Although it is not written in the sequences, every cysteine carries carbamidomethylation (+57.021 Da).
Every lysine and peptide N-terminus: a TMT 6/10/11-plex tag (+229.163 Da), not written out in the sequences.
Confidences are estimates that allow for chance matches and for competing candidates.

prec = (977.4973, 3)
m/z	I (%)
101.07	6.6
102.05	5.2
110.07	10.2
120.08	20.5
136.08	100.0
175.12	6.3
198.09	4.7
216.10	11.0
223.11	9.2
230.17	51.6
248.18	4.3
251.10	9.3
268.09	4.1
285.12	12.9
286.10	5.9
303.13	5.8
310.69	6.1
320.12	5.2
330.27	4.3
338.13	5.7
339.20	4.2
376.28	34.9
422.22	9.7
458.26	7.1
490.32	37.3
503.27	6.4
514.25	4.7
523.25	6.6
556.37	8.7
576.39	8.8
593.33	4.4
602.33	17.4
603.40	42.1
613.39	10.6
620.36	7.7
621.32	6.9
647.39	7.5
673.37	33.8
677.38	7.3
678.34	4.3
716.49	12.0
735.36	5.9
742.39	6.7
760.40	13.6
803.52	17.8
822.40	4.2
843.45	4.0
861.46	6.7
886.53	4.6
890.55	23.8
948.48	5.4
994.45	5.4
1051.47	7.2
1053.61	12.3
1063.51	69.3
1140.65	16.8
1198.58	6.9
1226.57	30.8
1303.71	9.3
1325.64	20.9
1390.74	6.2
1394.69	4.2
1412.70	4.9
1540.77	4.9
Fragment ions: 101.07 imm Q, 102.05 imm E, 136.08 imm Y, 198.09 internal SQ-H2O, 216.10 internal SQ, 223.11 internal SY-CO, 230.17 cleaved tag, 251.10 internal SY, 285.12 internal SQS-H2O, 303.13 internal SQS, 320.12 internal SYS-H2O, 338.13 internal SYS, 376.28 y_1, 490.32 y_2, 503.27 b_3, 602.33 b_4, 603.40 y_3, 673.37 b_5, 716.49 y_4, 742.39 b_6-H2O, 760.40 b_6, 803.52 y_5, 843.45 b_7-H2O, 861.46 b_7, 890.55 y_6, 948.48 b_8, 1053.61 y_7, 1063.51 b_9, 1140.65 y_8, 1198.58 a_10, 1226.57 b_10, 1303.71 y_9, 1325.64 b_11, 1390.74 y_10
Best hit: EGSVASTSDYVSQSYSYSSILNK
Estimated confidence: 99%
Runners-up: -
PTMs: only the fixed ones
Monoisotopic mass: 2929.4599 Da
Mass error: +3.5 ppm
Explained intensity: 77%
Measured neutral mass: 2929.470 Da
Residues whose order the peaks leave open: E1-S3, S12-Q13

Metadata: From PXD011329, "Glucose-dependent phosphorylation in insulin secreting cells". Sample origin: Rattus norvegicus. RIPA lysis, TCEP reduction, iodoacetamide alkylation, methanol/chloroform precipitation, trypsin/LysC digestion, TMT10plex labelling and pooling, TiO2 phosphopeptide enrichment; nano RP-LC MS/MS on an LTQ Orbitrap Elite with C18 PepMap columns. Conditions of this sample: strain: INS-1E; material: cell lysate; medium: Krebs-Ringer bicarbonate HEPES buffer; extract: TiO2 phosphopeptide-enriched; multiplexed conditions: high glucose 16.7 mM and low glucose 2.5 mM at 5, 30 and 60 min. The protein sample was treated with trypsin for digestion. Instrument used: LTQ Orbitrap Elite.